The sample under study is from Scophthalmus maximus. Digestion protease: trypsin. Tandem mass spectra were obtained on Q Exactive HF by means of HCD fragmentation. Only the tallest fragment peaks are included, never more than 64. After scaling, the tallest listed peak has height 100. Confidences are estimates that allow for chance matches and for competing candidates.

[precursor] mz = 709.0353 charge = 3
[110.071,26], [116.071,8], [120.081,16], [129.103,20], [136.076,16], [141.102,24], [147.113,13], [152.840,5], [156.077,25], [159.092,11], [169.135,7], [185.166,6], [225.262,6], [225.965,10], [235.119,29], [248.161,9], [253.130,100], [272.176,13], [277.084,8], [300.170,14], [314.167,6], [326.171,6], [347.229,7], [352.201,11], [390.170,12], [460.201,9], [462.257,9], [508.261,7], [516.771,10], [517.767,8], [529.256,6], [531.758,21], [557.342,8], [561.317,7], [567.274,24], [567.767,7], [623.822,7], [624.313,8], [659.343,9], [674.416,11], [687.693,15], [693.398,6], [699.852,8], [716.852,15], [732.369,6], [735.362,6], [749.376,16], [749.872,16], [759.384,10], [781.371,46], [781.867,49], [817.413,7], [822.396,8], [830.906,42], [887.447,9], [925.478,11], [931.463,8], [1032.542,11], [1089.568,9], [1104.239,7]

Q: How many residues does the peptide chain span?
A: The peptide is 19 residues long.

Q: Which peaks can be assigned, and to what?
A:
y1 +H	156.077
y2 +P	253.130
y3 +V	352.201
y6 +EVI	693.398
b2 +M[+15.9949]E	277.084
b3 +I	390.170
b9++	531.758
b10++ +A	567.274
b11++ +L	623.822
b12++ +A	659.343
b13++ +D	716.852
b14++ +E	781.371
b15++ +V	830.906
b16++ +I	887.447
y2-H2O	235.119
b3-CH4SO	326.171
Imm-H	110.071
b14++ isotope	781.867

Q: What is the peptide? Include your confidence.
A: M[+15.9949]EIVDHALHALADEVIVPH
Confidence: probable
Could also be: none close

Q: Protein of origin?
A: Catenin delta-1-like (LOC118319242, A0A8D3BBD5), residues 469 to 487; it is shared, with other genes numbering 1.

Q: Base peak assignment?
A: For m/z 253.130, the assignment is y2: the last 2 residues (PH), charge 1+.